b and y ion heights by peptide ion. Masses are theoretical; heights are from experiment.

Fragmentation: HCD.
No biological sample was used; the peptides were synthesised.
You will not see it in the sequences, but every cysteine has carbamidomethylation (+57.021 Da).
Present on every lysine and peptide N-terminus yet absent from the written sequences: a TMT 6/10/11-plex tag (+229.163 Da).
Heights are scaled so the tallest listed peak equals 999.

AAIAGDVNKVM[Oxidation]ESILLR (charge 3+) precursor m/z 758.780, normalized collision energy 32
pico 175.119 intens. 749 (y1),
pico 301.207 intens. 375 (b1),
pico 372.244 intens. 375 (b2),
pico 485.328 intens. 375 (b3),
pico 556.366 intens. 125 (b4),
pico 601.403 intens. 250 (y5),
pico 649.895 intens. 500 (b9++),
pico 699.429 intens. 500 (b10++),
pico 728.414 intens. 999 (b6),
pico 773.963 intens. 749 (y11++),
pico 837.468 intens. 125 (b12++),
pico 895.506 intens. 125 (y14++),
pico 994.069 intens. 125 (b15++),
pico 1050.611 intens. 125 (b16++)

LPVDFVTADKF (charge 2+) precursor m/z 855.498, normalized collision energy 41
pico 343.254 intens. 999 (b1),
pico 440.307 intens. 110 (b2),
pico 523.344 intens. 829 (y2),
pico 539.375 intens. 90 (b3),
pico 638.371 intens. 240 (y3),
pico 654.402 intens. 569 (b4),
pico 709.408 intens. 200 (y4),
pico 801.471 intens. 160 (b5),
pico 810.456 intens. 400 (y5),
pico 900.539 intens. 110 (b6),
pico 909.524 intens. 180 (y6),
pico 1056.593 intens. 190 (y7),
pico 1171.620 intens. 100 (y8),
pico 1187.651 intens. 70 (b9),
pico 1270.688 intens. 50 (y9),
pico 1367.741 intens. 250 (y10)

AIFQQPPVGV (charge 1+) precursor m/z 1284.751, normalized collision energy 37
pico 175.108 intens. 20 (y2),
pico 274.176 intens. 40 (y3),
pico 301.207 intens. 959 (b1),
pico 371.229 intens. 310 (y4),
pico 414.291 intens. 999 (b2),
pico 468.282 intens. 869 (y5),
pico 561.360 intens. 779 (b3),
pico 689.418 intens. 909 (b4),
pico 817.477 intens. 390 (b5),
pico 914.530 intens. 20 (b6)

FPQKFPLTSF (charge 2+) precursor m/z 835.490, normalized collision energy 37
pico 166.086 intens. 50 (y1),
pico 253.118 intens. 70 (y2),
pico 354.166 intens. 30 (y3),
pico 377.239 intens. 999 (b1),
pico 474.291 intens. 50 (b2),
pico 553.842 intens. 989 (b5++),
pico 564.303 intens. 140 (y5),
pico 602.368 intens. 250 (b6++),
pico 647.374 intens. 80 (y9++),
pico 658.910 intens. 569 (b7++),
pico 709.434 intens. 320 (b8++),
pico 711.371 intens. 70 (y6),
pico 752.950 intens. 120 (b9++),
pico 959.608 intens. 160 (b4),
pico 1068.629 intens. 130 (y7),
pico 1106.676 intens. 150 (b5),
pico 1196.688 intens. 50 (y8),
pico 1293.740 intens. 649 (y9),
pico 1316.813 intens. 20 (b7)

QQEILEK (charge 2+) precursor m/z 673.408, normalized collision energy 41
pico 358.229 intens. 859 (b1),
pico 376.276 intens. 929 (y1),
pico 486.287 intens. 420 (b2),
pico 505.318 intens. 470 (y2),
pico 615.330 intens. 999 (b3),
pico 618.402 intens. 529 (y3),
pico 728.414 intens. 529 (b4),
pico 731.486 intens. 300 (y4),
pico 841.498 intens. 480 (b5),
pico 860.529 intens. 120 (y5),
pico 970.541 intens. 390 (b6),
pico 988.588 intens. 370 (y6)

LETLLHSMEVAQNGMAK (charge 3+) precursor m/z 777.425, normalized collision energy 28
pico 343.254 intens. 20 (b1),
pico 376.276 intens. 170 (y1),
pico 439.242 intens. 20 (y6++),
pico 447.313 intens. 260 (y2),
pico 468.789 intens. 190 (b6++),
pico 472.297 intens. 20 (b2),
pico 474.760 intens. 10 (y7++),
pico 512.305 intens. 300 (b7++),
pico 573.345 intens. 20 (b3),
pico 577.826 intens. 110 (b8++),
pico 578.353 intens. 130 (y3),
pico 635.375 intens. 390 (y4),
pico 642.347 intens. 999 (b9++),
pico 686.429 intens. 60 (b4),
pico 691.881 intens. 799 (b10++),
pico 727.400 intens. 589 (b11++),
pico 749.418 intens. 460 (y5),
pico 791.429 intens. 340 (b12++),
pico 799.513 intens. 220 (b5),
pico 848.451 intens. 240 (b13++),
pico 876.961 intens. 150 (b14++),
pico 877.476 intens. 440 (y6),
pico 879.466 intens. 30 (y14++),
pico 936.572 intens. 70 (b6),
pico 942.481 intens. 80 (b15++),
pico 948.513 intens. 360 (y7),
pico 978.000 intens. 70 (b16++),
pico 1023.604 intens. 20 (b7),
pico 1047.582 intens. 120 (y8),
pico 1154.644 intens. 10 (b8),
pico 1176.624 intens. 70 (y9),
pico 1283.687 intens. 20 (b9),
pico 1307.665 intens. 30 (y10),
pico 1382.755 intens. 20 (b10),
pico 1394.697 intens. 30 (y11),
pico 1453.792 intens. 20 (b11)